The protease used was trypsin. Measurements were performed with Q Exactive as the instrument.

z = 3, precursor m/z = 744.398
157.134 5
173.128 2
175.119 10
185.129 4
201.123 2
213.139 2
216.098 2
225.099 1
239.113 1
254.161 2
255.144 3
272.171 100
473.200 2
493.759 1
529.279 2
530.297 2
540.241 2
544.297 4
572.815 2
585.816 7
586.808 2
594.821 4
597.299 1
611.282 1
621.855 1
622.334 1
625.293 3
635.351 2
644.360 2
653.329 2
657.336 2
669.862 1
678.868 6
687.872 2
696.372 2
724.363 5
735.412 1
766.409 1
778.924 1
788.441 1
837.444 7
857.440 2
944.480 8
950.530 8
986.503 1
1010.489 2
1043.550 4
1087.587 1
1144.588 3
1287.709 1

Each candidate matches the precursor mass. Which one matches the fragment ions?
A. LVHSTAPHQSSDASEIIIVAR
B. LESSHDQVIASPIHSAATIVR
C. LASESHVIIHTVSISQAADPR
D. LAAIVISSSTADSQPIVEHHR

C, peptide LASESHVIIHTVSISQAADPR.

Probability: 0.99
Ion assignments: 272.171 (y2), 175.119 (y1), 944.480 (y9), 950.530 (b9), 585.816 (b11-H2O++), 837.444 (b8), 678.868 (b13-H2O++), 724.363 (b7), 157.134 (a2), 544.297 (b10++), 185.129 (b2), 1043.550 (y10), 594.821 (b11++), 625.293 (b6), 255.144 (y2-NH3), 1144.588 (y11), 529.279 (y5), 254.161 (y2-H2O), 687.872 (b13++), 216.098 (int SQ), 857.440 (y8), 635.351 (b12-H2O++), 173.128 (int TV-CO), 644.360 (b12++), 696.372 (a7), 657.336 (y6), 201.123 (int TV), 1087.587 (b10), 778.924 (b15-H2O++), 735.412 (b14-H2O++), 597.299 (a6), 239.113 (int HT), 225.099 (int SH), 1287.709 (b12)